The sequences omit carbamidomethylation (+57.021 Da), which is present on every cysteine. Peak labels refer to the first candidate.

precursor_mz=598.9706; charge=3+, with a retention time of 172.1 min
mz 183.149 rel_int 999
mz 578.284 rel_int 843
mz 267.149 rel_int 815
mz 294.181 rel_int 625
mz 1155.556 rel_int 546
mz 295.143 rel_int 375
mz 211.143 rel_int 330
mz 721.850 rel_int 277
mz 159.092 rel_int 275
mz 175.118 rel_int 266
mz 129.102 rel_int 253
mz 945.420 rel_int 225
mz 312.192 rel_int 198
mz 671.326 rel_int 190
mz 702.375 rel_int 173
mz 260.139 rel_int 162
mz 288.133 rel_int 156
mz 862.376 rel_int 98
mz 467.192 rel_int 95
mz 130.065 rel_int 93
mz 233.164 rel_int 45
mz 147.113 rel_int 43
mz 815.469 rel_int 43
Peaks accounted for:
y1 147.113
y2 294.181
y7 945.420
y9 1155.556
y9^2 578.284
y10^2 671.326
y11^2 721.850
y1-H2O 129.102
internal PI-CO 183.149
internal PI 211.143
internal TW-CO 260.139
internal TW 288.133
internal PIT 312.192
imm W 159.092
Plausible peptides:
#1 AAPITWPIGCYRDFK	0.90
Modifications: only the fixed ones
Monoisotopic mass: 1793.8923 Da
Matched intensity: 72%
Bond coverage: 6 of 14
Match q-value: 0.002
Protein: Peptide chain release factor 3 (prfC, Q88PH8)
Protein positions: 164-178
Taxon: Pseudomonas putida
Measured neutral mass: 1793.890 Da

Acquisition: In terms of species, the sample is from Pseudomonas putida KT2440. Experimental condition: strain: PaW85 (KT2440 isogenic); material: whole cells; genotype: truA deletion; medium: M9 glucose + casamino acids; time: mid-log phase. The enzyme used for digestion was trypsin. Run on LTQ Orbitrap XL.